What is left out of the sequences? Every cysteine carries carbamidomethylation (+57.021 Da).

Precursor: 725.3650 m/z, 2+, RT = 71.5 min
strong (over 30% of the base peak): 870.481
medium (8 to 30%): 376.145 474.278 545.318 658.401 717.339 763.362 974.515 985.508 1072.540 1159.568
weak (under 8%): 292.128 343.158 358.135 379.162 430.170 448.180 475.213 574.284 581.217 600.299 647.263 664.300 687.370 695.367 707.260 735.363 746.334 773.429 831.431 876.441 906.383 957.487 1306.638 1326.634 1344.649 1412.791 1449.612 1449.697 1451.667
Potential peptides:
1. YDITGNVLVVQDN (0.99)
Modified residues: none
Monoisotopic mass: 1448.7147 Da
Error: +0.5 ppm
Matched intensity: 20%
Bond coverage: 6 of 12
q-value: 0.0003
Neutral mass: 1448.715 Da
Explained peaks: 763.362: b7, 376.145: y3, 746.334: b7-NH3, 647.263: b6-NH3, 876.441: b8, 664.300: b6, 735.363: a7, 358.135: y3-H2O, 687.370: y6, 574.284: y5, 957.487: y9, 475.213: y4

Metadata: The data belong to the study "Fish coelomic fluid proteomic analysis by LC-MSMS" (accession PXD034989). Cleaved with trypsin. The experiment used timsTOF Pro as its mass spectrometer.